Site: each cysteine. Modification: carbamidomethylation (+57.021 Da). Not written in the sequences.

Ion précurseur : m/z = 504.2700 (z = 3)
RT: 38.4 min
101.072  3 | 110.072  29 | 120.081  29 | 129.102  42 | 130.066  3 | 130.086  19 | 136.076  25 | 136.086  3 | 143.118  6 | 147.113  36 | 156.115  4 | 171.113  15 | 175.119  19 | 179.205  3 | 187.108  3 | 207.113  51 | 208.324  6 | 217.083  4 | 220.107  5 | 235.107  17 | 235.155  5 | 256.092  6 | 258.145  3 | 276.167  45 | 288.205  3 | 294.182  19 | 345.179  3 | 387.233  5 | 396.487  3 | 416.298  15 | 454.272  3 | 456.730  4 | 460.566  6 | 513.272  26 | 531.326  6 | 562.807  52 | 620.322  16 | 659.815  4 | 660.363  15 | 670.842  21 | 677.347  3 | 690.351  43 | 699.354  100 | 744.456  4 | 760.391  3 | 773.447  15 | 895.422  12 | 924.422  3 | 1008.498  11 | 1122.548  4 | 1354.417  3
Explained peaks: y1 175.119, y2 276.167, y7++ 456.730, y8++ 513.272, y9++ 562.807, y10++ 620.322, y11++ 670.842, y12++ 699.354, b2 171.113, y7-NH3 895.422, y12-H2O++ 690.351, a2 143.118, int. TD 217.083, Imm-Y 136.076
Matches:
1. IGTDVLSTRYETR, probability 90%
Elemental formula: C64H107N19O23
Precursor mass error: +6.2 ppm
Backbone bonds with an ion: 8 of 12
Protein match: Mast cell carboxypeptidase A (CPA3, P15088)
Species: Homo sapiens
Neutral mass: 1509.788 Da
Order taken from the database: S7-E11

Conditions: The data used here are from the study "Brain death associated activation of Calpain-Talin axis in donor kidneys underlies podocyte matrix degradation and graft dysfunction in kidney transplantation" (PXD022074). The sample analysed here came from Homo sapiens. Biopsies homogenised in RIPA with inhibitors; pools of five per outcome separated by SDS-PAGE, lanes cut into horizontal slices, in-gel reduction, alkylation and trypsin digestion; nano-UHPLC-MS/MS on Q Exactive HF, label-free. Conditions of this sample: run type: fraction series; material: kidney cortex biopsy, pooled; fraction: gel slice 16. Proteolysis: trypsin. Spectrometer: Q Exactive HF.